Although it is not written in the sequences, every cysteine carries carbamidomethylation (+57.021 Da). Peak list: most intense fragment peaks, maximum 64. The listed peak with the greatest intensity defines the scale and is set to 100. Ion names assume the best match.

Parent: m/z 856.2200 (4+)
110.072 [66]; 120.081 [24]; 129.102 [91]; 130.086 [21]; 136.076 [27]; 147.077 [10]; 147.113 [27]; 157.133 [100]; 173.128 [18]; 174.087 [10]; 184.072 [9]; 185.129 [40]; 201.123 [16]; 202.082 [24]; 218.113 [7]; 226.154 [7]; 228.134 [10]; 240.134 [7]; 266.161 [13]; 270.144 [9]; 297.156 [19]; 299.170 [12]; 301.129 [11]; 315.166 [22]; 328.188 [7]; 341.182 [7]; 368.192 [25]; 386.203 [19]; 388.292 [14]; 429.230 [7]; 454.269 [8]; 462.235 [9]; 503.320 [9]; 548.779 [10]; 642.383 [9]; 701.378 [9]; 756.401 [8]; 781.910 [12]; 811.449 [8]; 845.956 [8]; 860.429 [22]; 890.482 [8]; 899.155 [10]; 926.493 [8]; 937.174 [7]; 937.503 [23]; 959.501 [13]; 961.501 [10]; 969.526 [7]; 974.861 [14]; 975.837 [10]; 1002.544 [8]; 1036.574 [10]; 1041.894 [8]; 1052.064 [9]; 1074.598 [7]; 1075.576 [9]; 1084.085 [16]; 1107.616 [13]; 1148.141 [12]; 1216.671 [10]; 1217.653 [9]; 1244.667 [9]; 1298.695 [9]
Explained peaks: imm H (110.072), imm F (120.081), y1-H2O (129.102), y1-NH3 (130.086), imm Y (136.076), y1 (147.113), a2 (157.133), int(SI-CO) (173.128), int(NS-CO) (174.087), int(NS-H2O) (184.072), b2 (185.129), int(SI) (201.123), int(NS) (202.082), int(LN) (228.134), int(HK) (266.161), int(LNS-H2O) (297.156), b3 (299.170), int(YH) (301.129), int(LNS) (315.166), int(IDV) (328.188), b4-H2O (368.192), b4 (386.203), y3 (388.292), y4 (503.320), y13 2+ (781.910), y20 3+ (811.449), y14 2+ (845.956), y23 3+ (937.174), y7 (937.503), y24 3+ (974.861), y17 2+ (1002.544), y8 (1036.574), y18-NH3 2+ (1075.576), y18 2+ (1084.085), y9 (1107.616), y19 2+ (1148.141), y20 2+ (1216.671), y10 (1244.667)
Candidates, best first:
1. ALNSIIDVYHKYSLIKGNFHAVYRDDLKK picked at isotope +1 | 0.90
Calculated mass: 3419.8354 Da | Precursor neutral mass: 3420.851 Da (M+1 peak) | Stretches of unproven order: A1-L2, D7-Y9, S13-I15, G17-F19, Y23-D25, L27-K28

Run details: The material is from Homo sapiens. The sample: material: peripheral blood mononuclear cells; treatment: inflammatory stimulation plus dexamethasone; extract: cytoplasmic proteins. Enzyme: trypsin. MS/MS fragmentation: HCD.